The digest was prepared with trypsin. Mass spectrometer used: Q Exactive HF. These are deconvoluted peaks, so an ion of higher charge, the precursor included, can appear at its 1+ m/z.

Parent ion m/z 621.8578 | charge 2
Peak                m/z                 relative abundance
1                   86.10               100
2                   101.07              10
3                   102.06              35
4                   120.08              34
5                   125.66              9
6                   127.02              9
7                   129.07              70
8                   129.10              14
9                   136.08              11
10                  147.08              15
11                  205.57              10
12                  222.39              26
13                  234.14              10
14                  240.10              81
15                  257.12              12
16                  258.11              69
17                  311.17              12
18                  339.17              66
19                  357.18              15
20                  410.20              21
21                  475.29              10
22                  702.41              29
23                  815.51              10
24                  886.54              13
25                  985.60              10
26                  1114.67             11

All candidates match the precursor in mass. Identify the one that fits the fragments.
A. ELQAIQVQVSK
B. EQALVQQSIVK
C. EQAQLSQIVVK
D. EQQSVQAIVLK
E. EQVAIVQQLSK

The peptide is EQVAIVQQLSK (E).

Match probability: 99%
Labelled peaks: 86.10 immonium L/I, 101.07 immonium Q, 102.06 a1, 129.10 y1-H2O, 234.14 y2, 240.10 b2-H2O, 257.12 internal QQ, 258.11 b2, 339.17 b3-H2O, 357.18 b3, 410.20 b4-H2O, 475.29 y4, 702.41 y6, 815.51 y7, 886.54 y8, 985.60 y9